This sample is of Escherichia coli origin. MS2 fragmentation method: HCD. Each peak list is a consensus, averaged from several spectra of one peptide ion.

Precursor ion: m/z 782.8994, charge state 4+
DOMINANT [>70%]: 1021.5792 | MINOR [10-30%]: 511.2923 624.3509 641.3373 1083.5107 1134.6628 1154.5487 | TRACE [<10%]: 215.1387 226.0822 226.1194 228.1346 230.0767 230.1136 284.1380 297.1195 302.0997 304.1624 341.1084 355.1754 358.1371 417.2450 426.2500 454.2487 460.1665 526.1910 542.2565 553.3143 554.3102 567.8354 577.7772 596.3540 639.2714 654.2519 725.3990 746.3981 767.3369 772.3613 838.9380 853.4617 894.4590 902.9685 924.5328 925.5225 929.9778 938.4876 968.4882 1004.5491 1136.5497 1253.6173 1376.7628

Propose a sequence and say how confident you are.
APWVGITQDDAVAQNADNQLPGIISHIER (99%)

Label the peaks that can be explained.
m/z 304.1624: y2
m/z 417.2450: y3
m/z 554.3102: y4
m/z 641.3373: y5
m/z 924.5328: y8
m/z 1021.5792: y9
m/z 511.2923: y9²⁺
m/z 1134.6628: y10
m/z 567.8354: y10²⁺
m/z 1376.7628: y12
m/z 746.3981: y13²⁺
m/z 838.9380: y15²⁺
m/z 902.9685: y16²⁺
m/z 938.4876: y17²⁺
m/z 355.1754: b3
m/z 454.2487: b4
m/z 624.3509: b6
m/z 725.3990: b7
m/z 853.4617: b8
m/z 968.4882: b9
m/z 1083.5107: b10
m/z 1154.5487: b11
m/z 1253.6173: b12
m/z 1004.5491: y9-NH3
m/z 894.4590: y16-NH3²⁺
m/z 929.9778: y17-NH3²⁺
m/z 1136.5497: b11-H2O
m/z 426.2500: a4
m/z 596.3540: a6
m/z 215.1387: int(IT)
m/z 230.0767: int(DN)
m/z 230.1136: int(TQ)
m/z 284.1380: int(PW)
m/z 302.0997: int(DDA)
m/z 358.1371: int(DNQ)
m/z 460.1665: int(TQDD)
m/z 553.3143: int(PWVGI)
m/z 925.5225: y8 iso1

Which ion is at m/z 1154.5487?
m/z: 1154.5487 | Ion: b11 | Description: the first 11 residues (APWVGITQDDA), charge 1+

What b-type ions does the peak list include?
b3, b4, b6, b7, b8, b9, b10, b11 and b12.